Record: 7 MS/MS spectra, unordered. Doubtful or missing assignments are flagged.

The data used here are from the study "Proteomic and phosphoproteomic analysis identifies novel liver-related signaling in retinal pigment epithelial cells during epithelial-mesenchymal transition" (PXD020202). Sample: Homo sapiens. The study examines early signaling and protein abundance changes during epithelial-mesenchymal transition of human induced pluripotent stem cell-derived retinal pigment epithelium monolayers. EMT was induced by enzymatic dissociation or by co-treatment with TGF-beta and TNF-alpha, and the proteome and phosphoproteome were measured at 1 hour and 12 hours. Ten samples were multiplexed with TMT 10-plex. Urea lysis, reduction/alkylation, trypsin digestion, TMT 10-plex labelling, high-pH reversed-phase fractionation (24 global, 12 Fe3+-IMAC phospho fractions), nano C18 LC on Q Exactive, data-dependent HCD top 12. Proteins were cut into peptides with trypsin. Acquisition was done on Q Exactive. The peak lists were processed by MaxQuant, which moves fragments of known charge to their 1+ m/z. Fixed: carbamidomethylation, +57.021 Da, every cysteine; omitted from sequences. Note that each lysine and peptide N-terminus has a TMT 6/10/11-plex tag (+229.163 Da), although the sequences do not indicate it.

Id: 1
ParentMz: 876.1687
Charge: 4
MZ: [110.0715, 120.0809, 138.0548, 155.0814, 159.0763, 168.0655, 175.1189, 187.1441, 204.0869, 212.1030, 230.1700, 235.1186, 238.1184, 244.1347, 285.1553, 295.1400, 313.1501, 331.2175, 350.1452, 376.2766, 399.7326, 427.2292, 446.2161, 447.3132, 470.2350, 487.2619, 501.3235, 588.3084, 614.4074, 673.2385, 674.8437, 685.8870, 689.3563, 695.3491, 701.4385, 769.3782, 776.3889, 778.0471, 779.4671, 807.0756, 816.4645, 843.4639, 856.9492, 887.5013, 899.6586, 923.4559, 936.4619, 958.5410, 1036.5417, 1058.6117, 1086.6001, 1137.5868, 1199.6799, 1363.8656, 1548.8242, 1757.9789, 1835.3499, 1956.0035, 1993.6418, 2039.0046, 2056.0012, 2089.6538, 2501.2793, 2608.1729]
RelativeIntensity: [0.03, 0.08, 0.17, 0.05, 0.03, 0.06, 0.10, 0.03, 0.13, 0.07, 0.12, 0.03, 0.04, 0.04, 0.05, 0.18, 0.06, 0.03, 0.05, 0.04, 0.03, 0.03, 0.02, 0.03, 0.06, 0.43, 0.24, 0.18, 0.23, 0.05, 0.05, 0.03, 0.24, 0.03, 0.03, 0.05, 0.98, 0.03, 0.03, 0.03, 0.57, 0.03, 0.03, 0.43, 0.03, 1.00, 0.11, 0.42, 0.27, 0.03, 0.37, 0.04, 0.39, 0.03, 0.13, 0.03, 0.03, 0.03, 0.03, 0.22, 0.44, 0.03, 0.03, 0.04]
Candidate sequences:
#1 TVAISDAAQLPHDYCTT(ph)PGGTLFSTTPGGTR - likely, 70%
#2 TVAISDAAQLPHDYCT(ph)TPGGTLFSTTPGGTR - long shot, 25%
Localization is not certain.
Protein's organism: Homo sapiens
Observed mass: 3500.646 Da
Matched peaks for the first candidate:
* 923.4559 = y9
* 776.3889 = y8
* 816.4645 = b6
* 2056.0012 = b17-H3PO4
* 487.2619 = y5
* 887.5013 = b7
* 958.5410 = b8
* 1199.6799 = b10
* 1086.6001 = b9
* 1036.5417 = y10
* 689.3563 = y7
* 501.3235 = b3
* 614.4074 = b4
* 588.3084 = y6
* 1548.8242 = b13
* 230.1700 = cleaved tag
* 936.4619 = b15++
* 175.1189 = y1
* 120.0809 = F immonium
* 212.1030 = internal-PGG
* 313.1501 = internal-PGGT
* 470.2350 = y5-NH3
* 155.0814 = internal-PG
* 350.1452 = internal-PHD
* 674.8437 = y14++
* 673.2385 = internal-PHDYC
* 244.1347 = y5++
* 1137.5868 = y11
* 235.1186 = internal-PH
* 701.4385 = b5
* 331.2175 = b1
* 159.0763 = internal-GT
* 110.0715 = H immonium

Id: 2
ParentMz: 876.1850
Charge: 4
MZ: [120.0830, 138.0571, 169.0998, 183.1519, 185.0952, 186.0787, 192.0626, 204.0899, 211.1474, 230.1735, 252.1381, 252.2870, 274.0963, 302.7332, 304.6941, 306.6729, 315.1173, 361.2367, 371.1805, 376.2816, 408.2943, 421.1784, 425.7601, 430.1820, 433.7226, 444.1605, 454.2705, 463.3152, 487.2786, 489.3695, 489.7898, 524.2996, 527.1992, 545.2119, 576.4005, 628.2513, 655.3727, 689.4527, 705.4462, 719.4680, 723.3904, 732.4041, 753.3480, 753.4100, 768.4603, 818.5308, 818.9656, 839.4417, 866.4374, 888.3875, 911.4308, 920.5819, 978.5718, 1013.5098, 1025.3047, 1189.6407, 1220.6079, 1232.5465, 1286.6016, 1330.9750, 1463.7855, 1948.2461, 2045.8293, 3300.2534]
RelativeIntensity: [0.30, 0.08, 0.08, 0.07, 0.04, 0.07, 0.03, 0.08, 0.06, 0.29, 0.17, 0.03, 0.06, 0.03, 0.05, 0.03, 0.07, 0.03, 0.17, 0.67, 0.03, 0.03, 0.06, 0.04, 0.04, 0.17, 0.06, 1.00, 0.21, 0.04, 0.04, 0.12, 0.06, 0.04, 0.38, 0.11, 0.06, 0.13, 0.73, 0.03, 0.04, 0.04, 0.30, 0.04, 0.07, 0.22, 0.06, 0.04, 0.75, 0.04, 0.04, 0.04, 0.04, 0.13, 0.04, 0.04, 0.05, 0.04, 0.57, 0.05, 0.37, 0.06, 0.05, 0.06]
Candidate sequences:
#1 SST(ph)PAIFASDPATCPIIPGCETTIEISK - likely, 65%
#2 SS(ph)TPAIFASDPATCPIIPGCETTIEISK - long shot, 20%
#3 S(ph)STPAIFASDPATCPIIPGCETTIEISK - long shot, 5%
Localization is not certain.
Protein's organism: Homo sapiens
Observed mass: 3500.711 Da
Matched peaks for the first candidate:
* 463.3152 = y2
* 866.4374 = b6
* 705.4462 = y4
* 376.2816 = y1
* 1286.6016 = b10
* 576.4005 = y3
* 1463.7855 = y11
* 120.0830 = F immonium
* 753.3480 = b5
* 230.1735 = cleaved tag
* 818.5308 = y5
* 487.2786 = b3-H3PO4
* 371.1805 = internal-CPI
* 444.1605 = internal-PGCE
* 1013.5098 = b7
* 169.0998 = internal-PA
* 183.1519 = internal-PI-CO
* 315.1173 = internal-PGC
* 768.4603 = b6-H3PO4
* 211.1474 = internal-PI
* 655.3727 = b5-H3PO4
* 545.2119 = internal-PGCET
* 723.3904 = y11-H2O++
* 430.1820 = internal-PATC
* 421.1784 = internal-FASD

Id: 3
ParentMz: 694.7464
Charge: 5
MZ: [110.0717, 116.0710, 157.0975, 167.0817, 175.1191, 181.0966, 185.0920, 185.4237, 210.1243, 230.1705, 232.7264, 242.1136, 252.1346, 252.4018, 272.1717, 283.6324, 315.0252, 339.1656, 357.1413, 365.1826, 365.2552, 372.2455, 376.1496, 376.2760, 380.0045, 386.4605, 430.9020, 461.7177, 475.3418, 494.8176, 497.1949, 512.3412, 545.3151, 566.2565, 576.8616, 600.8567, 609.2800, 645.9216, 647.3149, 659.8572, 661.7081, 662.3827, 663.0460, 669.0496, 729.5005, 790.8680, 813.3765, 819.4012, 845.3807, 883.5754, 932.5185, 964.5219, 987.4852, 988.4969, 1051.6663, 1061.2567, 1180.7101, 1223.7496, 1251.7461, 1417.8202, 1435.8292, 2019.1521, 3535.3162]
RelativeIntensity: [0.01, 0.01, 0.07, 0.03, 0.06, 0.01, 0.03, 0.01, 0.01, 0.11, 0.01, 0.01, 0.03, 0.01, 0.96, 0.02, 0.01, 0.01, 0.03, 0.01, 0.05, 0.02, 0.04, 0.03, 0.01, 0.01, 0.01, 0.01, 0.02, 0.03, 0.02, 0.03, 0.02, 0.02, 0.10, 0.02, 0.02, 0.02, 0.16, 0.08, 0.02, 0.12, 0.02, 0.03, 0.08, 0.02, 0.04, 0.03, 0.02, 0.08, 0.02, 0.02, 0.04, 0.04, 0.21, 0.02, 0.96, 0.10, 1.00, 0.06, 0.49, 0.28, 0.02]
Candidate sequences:
#1 AAKPGPAEAPSPTASPSGDAS(ph)PPATAPYDPR - likely, 70%
#2 AAKPGPAEAPSPTASPS(ph)GDASPPATAPYDPR - long shot, 10%
#3 AAKPGPAEAPSPTAS(ph)PSGDASPPATAPYDPR - long shot, 5%
Localization is not certain.
Protein's organism: Homo sapiens
Observed mass: 3468.696 Da
Matched peaks for the first candidate:
* 1251.7461 = b9
* 272.1717 = y2
* 1180.7101 = b8
* 1435.8292 = b11
* 1051.6663 = b7
* 647.3149 = y5
* 230.1705 = cleaved tag
* 1223.7496 = a9
* 883.5754 = b5
* 729.5005 = b3
* 157.0975 = internal-PS-CO
* 175.1191 = y1
* 1417.8202 = b11-H2O
* 365.2552 = b3++
* 988.4969 = y9 M+1
* 376.1496 = internal-PYD
* 987.4852 = y9
* 167.0817 = internal-PS-H2O
* 185.0920 = internal-PS
* 252.1346 = internal-PGP
* 357.1413 = internal-PSGD
* 512.3412 = internal-KPG
* 819.4012 = y7
* 372.2455 = b2
* 790.8680 = y16-H3PO4++
* 242.1136 = internal-PSG

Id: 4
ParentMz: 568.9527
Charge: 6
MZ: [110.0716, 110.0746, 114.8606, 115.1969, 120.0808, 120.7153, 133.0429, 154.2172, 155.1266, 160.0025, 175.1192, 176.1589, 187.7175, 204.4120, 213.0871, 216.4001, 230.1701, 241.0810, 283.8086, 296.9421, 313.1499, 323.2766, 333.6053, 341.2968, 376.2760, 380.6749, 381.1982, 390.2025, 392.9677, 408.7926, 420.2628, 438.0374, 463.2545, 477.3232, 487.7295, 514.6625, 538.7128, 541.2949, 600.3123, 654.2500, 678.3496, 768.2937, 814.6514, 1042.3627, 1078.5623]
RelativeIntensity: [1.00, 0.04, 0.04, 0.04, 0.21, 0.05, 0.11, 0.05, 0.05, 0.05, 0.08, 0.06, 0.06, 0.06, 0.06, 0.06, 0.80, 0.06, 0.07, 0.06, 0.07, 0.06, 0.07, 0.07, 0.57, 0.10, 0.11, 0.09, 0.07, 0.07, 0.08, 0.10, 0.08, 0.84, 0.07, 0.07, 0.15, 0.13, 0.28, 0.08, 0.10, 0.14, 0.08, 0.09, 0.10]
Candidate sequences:
#1 SHSHTQEQTGETASEEQRPGGPSANVTK - toss-up, 60%
#2 other - toss-up, 40%
Observed mass: 3407.673 Da
Matched peaks:
* 110.0716 = H immonium
* 477.3232 = y2
* 230.1701 = cleaved tag
* 376.2760 = y1
* 541.2949 = b3
* 381.1982 = b5-H2O++
* 678.3496 = b4
* 390.2025 = b5++
* 313.1499 = internal-GPSA

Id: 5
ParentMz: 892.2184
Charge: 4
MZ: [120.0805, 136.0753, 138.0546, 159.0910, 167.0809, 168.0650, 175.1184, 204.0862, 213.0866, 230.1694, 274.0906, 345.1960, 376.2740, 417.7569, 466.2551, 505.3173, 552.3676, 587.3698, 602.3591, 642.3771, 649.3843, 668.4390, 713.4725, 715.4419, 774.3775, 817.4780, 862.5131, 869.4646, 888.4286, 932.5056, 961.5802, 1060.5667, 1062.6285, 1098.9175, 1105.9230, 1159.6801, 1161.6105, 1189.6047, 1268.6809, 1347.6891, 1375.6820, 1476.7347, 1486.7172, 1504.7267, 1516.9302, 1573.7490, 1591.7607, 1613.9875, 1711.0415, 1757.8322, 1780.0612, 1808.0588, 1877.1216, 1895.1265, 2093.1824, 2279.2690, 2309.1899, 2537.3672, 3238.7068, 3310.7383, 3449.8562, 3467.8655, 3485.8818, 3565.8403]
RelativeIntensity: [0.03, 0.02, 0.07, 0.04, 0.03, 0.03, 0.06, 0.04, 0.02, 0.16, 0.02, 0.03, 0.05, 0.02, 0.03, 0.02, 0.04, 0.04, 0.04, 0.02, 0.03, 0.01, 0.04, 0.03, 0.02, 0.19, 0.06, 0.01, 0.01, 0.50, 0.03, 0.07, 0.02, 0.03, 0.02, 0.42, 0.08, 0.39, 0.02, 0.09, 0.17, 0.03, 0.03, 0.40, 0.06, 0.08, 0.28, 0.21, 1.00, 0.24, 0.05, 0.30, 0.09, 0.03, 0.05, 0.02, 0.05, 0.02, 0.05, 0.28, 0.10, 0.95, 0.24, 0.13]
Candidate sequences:
#1 DKDDQEWESPS(ph)PPKPTVFISGVIAR - near certain, 98%
Modified residues: phosphorylation on S11
Cleavages seen: 18 of 24
Protein's organism: Homo sapiens
Observed mass: 3564.844 Da
Matched peaks:
* 1711.0415 = y14
* 932.5056 = b4
* 1159.6801 = y11
* 1504.7267 = b8
* 1189.6047 = b6
* 1591.7607 = b9
* 1757.8322 = b11-H3PO4
* 1613.9875 = y13
* 817.4780 = b3
* 1375.6820 = b7
* 230.1694 = cleaved tag
* 3565.8403 = p
* 1877.1216 = y16-H3PO4
* 1347.6891 = a7
* 1161.6105 = a6
* 1573.7490 = b9-H2O
* 1060.5667 = b5
* 862.5131 = y8
* 1516.9302 = y12
* 175.1184 = y1
* 2093.1824 = y18-H3PO4
* 2309.1899 = b14-H3PO4
* 1780.0612 = y15-H3PO4
* 552.3676 = internal-PPK
* 602.3591 = y6
* 159.0910 = W immonium
* 1486.7172 = b8-H2O
* 345.1960 = b1
* 715.4419 = y7
* 961.5802 = y9
* 1476.7347 = a8
* 120.0805 = F immonium
* 2279.2690 = y19-H3PO4
* 1268.6809 = y21-H3PO4++
* 1062.6285 = y10

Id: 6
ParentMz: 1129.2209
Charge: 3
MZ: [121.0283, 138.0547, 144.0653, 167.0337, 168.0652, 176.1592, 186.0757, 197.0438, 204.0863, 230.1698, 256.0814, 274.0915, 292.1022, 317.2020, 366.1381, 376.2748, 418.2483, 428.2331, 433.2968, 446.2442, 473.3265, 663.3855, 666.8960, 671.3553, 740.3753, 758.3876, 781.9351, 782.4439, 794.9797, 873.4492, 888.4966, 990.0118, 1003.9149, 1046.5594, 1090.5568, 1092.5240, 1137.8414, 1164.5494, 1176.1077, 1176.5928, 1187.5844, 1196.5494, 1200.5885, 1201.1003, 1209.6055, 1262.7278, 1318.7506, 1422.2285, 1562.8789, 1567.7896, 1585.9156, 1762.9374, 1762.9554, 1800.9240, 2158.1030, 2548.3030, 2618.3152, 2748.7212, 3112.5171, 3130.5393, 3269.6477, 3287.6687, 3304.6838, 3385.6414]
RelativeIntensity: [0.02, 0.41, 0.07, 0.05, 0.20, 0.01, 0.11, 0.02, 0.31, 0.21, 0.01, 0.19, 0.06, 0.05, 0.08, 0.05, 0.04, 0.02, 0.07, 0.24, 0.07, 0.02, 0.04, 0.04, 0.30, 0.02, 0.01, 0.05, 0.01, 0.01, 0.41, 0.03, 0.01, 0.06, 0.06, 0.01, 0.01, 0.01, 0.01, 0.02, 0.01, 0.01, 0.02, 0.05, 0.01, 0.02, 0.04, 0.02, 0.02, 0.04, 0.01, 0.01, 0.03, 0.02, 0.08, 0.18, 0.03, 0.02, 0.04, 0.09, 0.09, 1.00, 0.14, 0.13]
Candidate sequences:
#1 SEPQSPT(ph)EELSEAETESKPQTEGK - toss-up, 50%
#2 SEPQS(ph)PTEELSEAETESKPQTEGK - toss-up, 45%
Localization is not certain.
Protein's organism: Homo sapiens
Observed mass: 3384.641 Da
Matched peaks for the first candidate:
* 888.4966 = y6
* 740.3753 = b5-H2O
* 446.2442 = b2
* 230.1698 = cleaved tag
* 3385.6414 = p
* 433.2968 = y2
* 1046.5594 = y15++
* 1201.1003 = b18-H3PO4++ M+1
* 376.2748 = y1
* 317.2020 = b1
* 666.8960 = y8++
* 671.3553 = b4
* 418.2483 = a2
* 990.0118 = y14++
* 1762.9554 = y12
* 758.3876 = b5
* 428.2331 = b2-H2O
* 1200.5885 = b18-H3PO4++
* 1562.8789 = y10
* 663.3855 = y4
* 781.9351 = y10++

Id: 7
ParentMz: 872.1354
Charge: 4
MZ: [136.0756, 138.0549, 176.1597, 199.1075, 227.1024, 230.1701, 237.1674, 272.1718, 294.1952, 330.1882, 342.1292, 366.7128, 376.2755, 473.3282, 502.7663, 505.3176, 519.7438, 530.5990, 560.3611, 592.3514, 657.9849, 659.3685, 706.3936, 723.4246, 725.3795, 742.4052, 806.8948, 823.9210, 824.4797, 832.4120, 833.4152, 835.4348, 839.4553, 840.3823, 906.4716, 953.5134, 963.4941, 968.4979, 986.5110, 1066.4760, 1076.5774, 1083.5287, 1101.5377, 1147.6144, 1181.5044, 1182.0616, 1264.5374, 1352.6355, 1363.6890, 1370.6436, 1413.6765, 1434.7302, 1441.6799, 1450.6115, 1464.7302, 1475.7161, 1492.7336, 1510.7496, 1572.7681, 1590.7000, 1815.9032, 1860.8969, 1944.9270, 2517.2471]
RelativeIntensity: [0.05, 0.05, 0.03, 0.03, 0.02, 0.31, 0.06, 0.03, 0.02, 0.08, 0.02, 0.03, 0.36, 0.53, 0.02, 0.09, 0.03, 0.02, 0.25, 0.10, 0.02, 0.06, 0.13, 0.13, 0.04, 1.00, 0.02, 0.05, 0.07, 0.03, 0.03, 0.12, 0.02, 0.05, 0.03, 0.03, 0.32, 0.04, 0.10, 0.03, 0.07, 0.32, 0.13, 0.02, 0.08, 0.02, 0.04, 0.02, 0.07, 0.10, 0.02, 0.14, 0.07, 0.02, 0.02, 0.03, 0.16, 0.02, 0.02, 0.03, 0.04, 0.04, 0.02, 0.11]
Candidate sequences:
#1 IERDS(ph)REHEEPTTS(ph)EM(ox)AEETYSPK - long shot, 35%
#2 IERDS(ph)REHEEPT(ph)TSEM(ox)AEETYSPK - long shot, 30%
#3 IERDS(ph)REHEEPTT(ph)SEM(ox)AEETYSPK - long shot, 25%
Localization is not certain.
Protein's organism: Homo sapiens
Observed mass: 3484.512 Da
Matched peaks for the first candidate:
* 473.3282 = y2
* 376.2755 = y1
* 230.1701 = cleaved tag
* 560.3611 = y3
* 1492.7336 = b10-H3PO4
* 706.3936 = y4-NH3
* 723.4246 = y4
* 1363.6890 = b9-H3PO4
* 824.4797 = y5
* 237.1674 = y2++
* 136.0756 = Y immonium
* 272.1718 = y3-NH3++
* 1590.7000 = b10
* 953.5134 = y6